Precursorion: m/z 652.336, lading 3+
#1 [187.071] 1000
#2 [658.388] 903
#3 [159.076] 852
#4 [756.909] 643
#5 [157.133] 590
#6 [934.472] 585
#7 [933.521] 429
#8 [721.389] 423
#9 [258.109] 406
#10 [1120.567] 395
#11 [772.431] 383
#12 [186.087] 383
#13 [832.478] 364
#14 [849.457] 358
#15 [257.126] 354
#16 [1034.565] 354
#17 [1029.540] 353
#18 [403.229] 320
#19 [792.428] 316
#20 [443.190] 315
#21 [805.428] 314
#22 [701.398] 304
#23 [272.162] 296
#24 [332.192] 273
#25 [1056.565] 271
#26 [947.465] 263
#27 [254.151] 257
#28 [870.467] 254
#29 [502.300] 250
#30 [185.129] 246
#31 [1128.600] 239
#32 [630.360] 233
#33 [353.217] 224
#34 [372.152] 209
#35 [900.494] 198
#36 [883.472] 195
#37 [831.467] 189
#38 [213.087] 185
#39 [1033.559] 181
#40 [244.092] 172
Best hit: DAANAAGQKVEQAAQVAGQK
Posterior probability: 99%
Chemical formula: C80H135N27O30
Monoisotopic mass: 1953.9868 Da
Matched intensity: 55%
Bonds covered: 14 of 19
From protein: LEA5 (RvY_18026-1, A0A1D1W653)
Organism: Ramazzottius varieornatus
Peaks accounted for:
159.076,a2
186.087,int(AN)
187.071,b2
257.126,int(AAN)
258.109,b3
332.192,y3
372.152,b4
403.229,y4
443.190,b5
502.300,y5
630.360,y6
701.398,y7
721.389,y14++
756.909,y15++
772.431,y8
792.428,y16++
849.457,y17++
883.472,y9-NH3
900.494,y9
1029.540,y10
1128.600,y11

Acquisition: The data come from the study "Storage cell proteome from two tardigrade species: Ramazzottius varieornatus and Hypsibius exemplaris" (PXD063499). Organisms in this study: Ramazzottius varieornatus and Hypsibius exemplaris. Two tardigrade species with different desiccation tolerance were compared by proteomics of their isolated storage cells, aiming to identify protein differences that could explain the tolerance disparity. Storage cells were isolated from starved adult animals of each species. Experimental condition: material: storage cells; treatment: starved 48 h. Proteins were cut into peptides with trypsin. These are HCD spectra acquired on Orbitrap Exploris 480.